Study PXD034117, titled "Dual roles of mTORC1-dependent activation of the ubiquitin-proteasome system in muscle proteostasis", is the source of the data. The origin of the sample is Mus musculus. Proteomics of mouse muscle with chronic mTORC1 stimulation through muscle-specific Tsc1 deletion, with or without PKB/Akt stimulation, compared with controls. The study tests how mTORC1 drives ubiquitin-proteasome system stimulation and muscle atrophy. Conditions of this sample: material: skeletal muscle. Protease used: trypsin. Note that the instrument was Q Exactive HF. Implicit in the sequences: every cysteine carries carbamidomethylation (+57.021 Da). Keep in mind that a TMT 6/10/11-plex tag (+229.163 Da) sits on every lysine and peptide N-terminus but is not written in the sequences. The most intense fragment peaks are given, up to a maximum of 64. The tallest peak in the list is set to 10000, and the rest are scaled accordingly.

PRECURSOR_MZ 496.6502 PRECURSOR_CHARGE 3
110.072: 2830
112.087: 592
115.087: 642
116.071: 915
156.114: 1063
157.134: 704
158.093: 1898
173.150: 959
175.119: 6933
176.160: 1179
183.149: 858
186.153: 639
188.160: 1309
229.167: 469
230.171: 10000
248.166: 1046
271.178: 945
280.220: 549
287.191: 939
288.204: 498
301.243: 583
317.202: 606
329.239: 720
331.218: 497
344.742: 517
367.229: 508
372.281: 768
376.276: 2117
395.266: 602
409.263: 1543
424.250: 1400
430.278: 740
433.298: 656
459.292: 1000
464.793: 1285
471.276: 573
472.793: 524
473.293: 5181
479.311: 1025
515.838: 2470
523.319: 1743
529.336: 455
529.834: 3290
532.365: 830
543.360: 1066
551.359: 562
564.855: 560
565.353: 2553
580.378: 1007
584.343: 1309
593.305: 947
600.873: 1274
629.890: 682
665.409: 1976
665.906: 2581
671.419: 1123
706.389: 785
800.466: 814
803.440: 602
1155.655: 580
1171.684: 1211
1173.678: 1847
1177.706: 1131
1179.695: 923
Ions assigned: 112.087 = Imm-R-17, 158.093 = y1-17, 175.119 = y1, 230.171 = intact tag, 271.178 = y2-17, 288.204 = y2, 331.218 = b1, 344.742 = b2^2+, 409.263 = b3^2+, 430.278 = y4, 473.293 = b4^2+, 529.834 = b5^2+, 543.360 = y5, 565.353 = b6^2+, 600.873 = b7^2+, 671.419 = y6, 800.466 = y7
Suggested sequence: TKEQLAALR [very strong]
Calculated monoisotopic mass: 1486.9237 Da
Precursor mass error: +3.4 ppm
Intensity explained: 45%
Bond coverage: 8 of 8
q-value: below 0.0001
Source protein: ATPase inhibitor, mitochondrial (Atp5if1, O35143)
Protein positions: 63-71
Organism: Mus musculus
Neutral mass: 1486.929 Da
Stretches of unproven order: none